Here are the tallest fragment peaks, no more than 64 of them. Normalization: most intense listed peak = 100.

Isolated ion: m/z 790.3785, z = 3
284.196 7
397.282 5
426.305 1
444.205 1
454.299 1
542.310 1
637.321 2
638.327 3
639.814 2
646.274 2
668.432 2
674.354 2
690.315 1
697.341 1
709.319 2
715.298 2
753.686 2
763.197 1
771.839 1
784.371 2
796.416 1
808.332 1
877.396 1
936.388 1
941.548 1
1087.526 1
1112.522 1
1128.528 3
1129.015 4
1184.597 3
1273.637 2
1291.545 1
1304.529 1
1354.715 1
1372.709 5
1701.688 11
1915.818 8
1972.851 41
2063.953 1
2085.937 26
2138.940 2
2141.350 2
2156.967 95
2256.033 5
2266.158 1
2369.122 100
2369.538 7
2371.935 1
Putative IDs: {"LVALGK(+86.04)SWHPEEFNC(+57.02)AHC(+57.02)K": "probable"}
Mods: hydroxyisobutyrylation on K6, carbamidomethylation on C15 and carbamidomethylation on C18; Molecular formula: C105H157N29O30S2; Explained intensity: 85%; Backbone bonds with an ion: 10 of 18; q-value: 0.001; Source protein: PDZ and LIM domain protein 5 (Pdlim5, Q8CI51); Taxon: Mus musculus; Peptide ends: one end was not made by the enzyme; Order taken from the database: S7-W8, P10-E12, F13-A16, H17-K19
Labelled peaks:
284.196 7 b3
397.282 5 b4
426.305 1 none
444.205 1 y3
454.299 1 b5
542.310 1 none
637.321 2 none
638.327 3 none
639.814 2 none
646.274 2 y10++
668.432 2 b6
674.354 2 none
690.315 1 none
697.341 1 none
709.319 2 none
715.298 2 none
753.686 2 none
763.197 1 none
771.839 1 none
784.371 2 prec-H2O+++
796.416 1 none
808.332 1 none
877.396 1 none
936.388 1 y7
941.548 1 b8
1087.526 1 none
1112.522 1 none
1128.528 3 y18++
1129.015 4 none
1184.597 3 none
1273.637 2 none
1291.545 1 y10
1304.529 1 none
1354.715 1 none
1372.709 5 none
1701.688 11 y13
1915.818 8 y14
1972.851 41 y15
2063.953 1 none
2085.937 26 y16
2138.940 2 y17-H2O
2141.350 2 none
2156.967 95 y17
2256.033 5 y18
2266.158 1 none
2369.122 100 prec
2369.538 7 none
2371.935 1 none

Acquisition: organism=Mus musculus. Recorded for this sample: material: kidney. Enzymatic digestion was performed using trypsin. Acquisition was done on timsTOF Pro. Charge deconvolution was applied to those fragments whose charge was readable.